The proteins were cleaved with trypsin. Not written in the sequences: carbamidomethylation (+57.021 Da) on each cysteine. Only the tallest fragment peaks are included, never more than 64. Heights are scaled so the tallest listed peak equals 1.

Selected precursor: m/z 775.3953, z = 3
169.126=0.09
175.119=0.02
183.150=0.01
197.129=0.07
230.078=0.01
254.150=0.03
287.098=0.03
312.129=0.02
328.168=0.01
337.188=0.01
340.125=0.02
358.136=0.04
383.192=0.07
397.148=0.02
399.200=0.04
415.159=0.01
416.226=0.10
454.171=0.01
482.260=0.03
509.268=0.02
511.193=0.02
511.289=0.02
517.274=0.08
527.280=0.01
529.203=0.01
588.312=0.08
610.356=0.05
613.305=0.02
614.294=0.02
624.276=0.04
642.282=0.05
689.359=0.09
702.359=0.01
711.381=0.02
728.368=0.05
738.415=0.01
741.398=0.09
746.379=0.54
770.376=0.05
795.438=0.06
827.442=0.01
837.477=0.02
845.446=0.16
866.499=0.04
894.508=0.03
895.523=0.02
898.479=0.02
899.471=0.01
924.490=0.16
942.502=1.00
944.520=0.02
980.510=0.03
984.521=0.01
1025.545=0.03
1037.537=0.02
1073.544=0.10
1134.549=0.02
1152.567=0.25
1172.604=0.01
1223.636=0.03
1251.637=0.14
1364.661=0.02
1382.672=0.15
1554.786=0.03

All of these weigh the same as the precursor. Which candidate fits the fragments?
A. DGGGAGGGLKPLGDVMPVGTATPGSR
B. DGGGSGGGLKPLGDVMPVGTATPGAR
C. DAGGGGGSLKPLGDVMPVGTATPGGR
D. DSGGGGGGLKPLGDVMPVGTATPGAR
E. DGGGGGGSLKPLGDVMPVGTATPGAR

A, i.e. DGGGAGGGLKPLGDVMPVGTATPGSR. Matched b and y ions stand at 23 for A, 5 for B, 3 for C, 3 for D and 5 for E.

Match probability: 99%
Annotation: 175.12 (y1); 197.13 (internal PV); 230.08 (b3); 254.15 (internal PVG); 287.10 (b4); 328.17 (internal VMP); 340.13 (b5-H2O); 358.14 (b5); 383.19 (internal PLGD); 397.15 (b6-H2O); 399.20 (y4-NH3); 415.16 (b6); 416.23 (y4); 454.17 (b7-H2O); 482.26 (internal PLGDV); 511.19 (b8-H2O); 517.27 (y5); 527.28 (internal PVGTAT); 529.20 (b8); 588.31 (y6); 613.31 (internal PLGDVM); 614.29 (a9); 624.28 (b9-H2O); 642.28 (b9); 689.36 (y7); 728.37 (y8-H2O); 746.38 (y8); 770.38 (b10); 827.44 (y9-H2O); 845.45 (y9); 924.49 (y10-H2O); 942.50 (y10); 980.51 (b12); 1037.54 (b13); 1073.54 (y11); 1134.55 (b14-H2O); 1152.57 (b14); 1172.60 (y12); 1223.64 (a15); 1251.64 (b15); 1364.66 (b16-H2O); 1382.67 (b16); 1554.79 (y16)